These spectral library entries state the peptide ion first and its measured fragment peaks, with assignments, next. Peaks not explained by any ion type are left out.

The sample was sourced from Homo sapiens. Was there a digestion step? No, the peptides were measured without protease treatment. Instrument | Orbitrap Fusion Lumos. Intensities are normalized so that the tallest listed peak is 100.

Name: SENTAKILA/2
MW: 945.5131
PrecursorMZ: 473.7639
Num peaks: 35
102.056 3 E immonium
189.088 93 a2
199.072 3 b2-H2O
199.181 3 internal IL-CO
200.140 10 internal AK
203.140 19 y2
216.099 13 internal NT
217.083 74 b2
227.176 5 internal IL
269.125 4 internal NTA-H2O
287.136 6 internal NTA
301.188 3 internal TAK
313.225 3 internal AKI
331.126 6 b3
414.164 4 b4-H2O
414.273 13 internal TAKI
415.231 10 internal NTAK
426.309 6 y4-H2O
432.174 8 b4
444.320 12 y4
485.201 14 b5-H2O
503.212 18 b5
515.357 23 y5
614.281 5 b6-NH3
616.406 18 y6
631.308 18 b6
712.438 19 y7-H2O
713.423 10 y7-NH3
716.396 5 a7
726.382 16 b7-H2O
727.366 8 b7-NH3
730.448 43 y7
744.392 100 b7
829.482 4 a8
857.476 13 b8
Estimated confidence: near certain

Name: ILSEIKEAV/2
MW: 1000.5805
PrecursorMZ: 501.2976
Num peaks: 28
102.055 5 E immonium
118.087 20 y1
173.093 7 internal EA-CO
173.129 5 internal LS-CO
189.124 21 y2
199.181 69 a2
201.088 11 internal EA
201.124 5 internal LS
217.083 5 internal SE
227.176 26 b2
242.187 7 internal IK
314.209 4 b3
330.167 8 internal LSE
371.231 9 internal EIK
407.241 5 b7++
446.263 15 y4
458.263 13 internal SEIK
559.347 19 y5
757.414 7 y7-H2O
775.423 100 y7
785.479 7 a7
795.464 39 b7-H2O
813.475 27 b7
856.516 6 a8
866.501 23 b8-H2O
870.500 5 y8-H2O
884.513 23 b8
888.507 26 y8
Estimated confidence: near certain

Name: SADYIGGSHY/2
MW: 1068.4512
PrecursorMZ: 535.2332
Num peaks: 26
110.072 4 H immonium
131.082 33 a2
136.076 15 Y immonium
159.077 26 b2
182.082 4 y1
251.103 15 internal DY-CO
274.104 54 b3
279.099 7 internal DY
319.141 19 y2
339.142 10 internal GGSH
350.136 2 internal ADY
406.174 5 y3
409.173 23 a4
419.158 2 b4-H2O
437.168 17 b4
463.195 9 y4
502.206 8 y5-H2O
520.217 100 y5
522.258 4 a5
550.253 3 b5
615.291 6 y6-H2O
633.301 71 y6
796.365 37 y7
893.381 6 y8-H2O
911.392 79 y8
982.429 5 y9
Estimated confidence: near certain